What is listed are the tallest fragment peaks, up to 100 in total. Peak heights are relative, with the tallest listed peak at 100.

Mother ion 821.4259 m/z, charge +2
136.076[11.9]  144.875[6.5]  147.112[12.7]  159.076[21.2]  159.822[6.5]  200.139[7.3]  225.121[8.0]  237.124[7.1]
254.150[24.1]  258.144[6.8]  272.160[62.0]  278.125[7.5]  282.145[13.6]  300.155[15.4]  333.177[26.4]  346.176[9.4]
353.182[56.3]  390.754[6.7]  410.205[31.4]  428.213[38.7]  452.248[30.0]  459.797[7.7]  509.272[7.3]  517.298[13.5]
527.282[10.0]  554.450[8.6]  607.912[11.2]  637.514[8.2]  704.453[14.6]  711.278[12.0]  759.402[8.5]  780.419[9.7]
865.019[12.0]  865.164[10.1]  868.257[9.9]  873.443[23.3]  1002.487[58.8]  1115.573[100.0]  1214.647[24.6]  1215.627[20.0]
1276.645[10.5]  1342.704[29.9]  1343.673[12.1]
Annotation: 147.112 is y1, 333.177 is y3, 517.298 is y5, 759.402 is y7, 873.443 is y8, 1002.487 is y9, 1115.573 is y10, 1214.647 is y11, 1342.704 is y12, 300.155 is b2, 428.213 is b3, 527.282 is b4, 282.145 is b2-H2O, 410.205 is b3-H2O, 509.272 is b4-H2O, 159.076 is a1, 272.160 is a2
ID: E[Carbamidomethyl]IQVIENNQALADK - 0.60; or [Carbamidomethyl]-EIQVIENNQALADK - 0.10; or anything else - 0.30
The fragments leave the site open.
Observed mass: 1640.837 Da

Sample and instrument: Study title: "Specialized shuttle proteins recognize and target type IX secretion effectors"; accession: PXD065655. In terms of species, the sample is from Flavobacterium johnsoniae. The study asks which PorP/SprF-like shuttle proteins recognize Type B C-terminal domains (CTDs) of type IX secretion substrates in Flavobacterium johnsoniae. Strains producing sfGFP fused to various CTDs, or periplasmic sfGFP as a control, were cross-linked and anti-GFP pull-downs were analysed by label-free quantitative proteomics, with three biological replicates each injected three times. Experimental condition: strain: CJ1827 (streptomycin-resistant derivative of ATCC 17061); material: cell lysate; medium: Casitone Yeast Extract (CYE); extract: anti-GFP co-immunoprecipitation after DSSO cross-linking. The digesting enzyme was trypsin. Instrument: Q Exactive Plus. Fragment peaks have been charge-reduced to 1+ wherever their charge could be determined.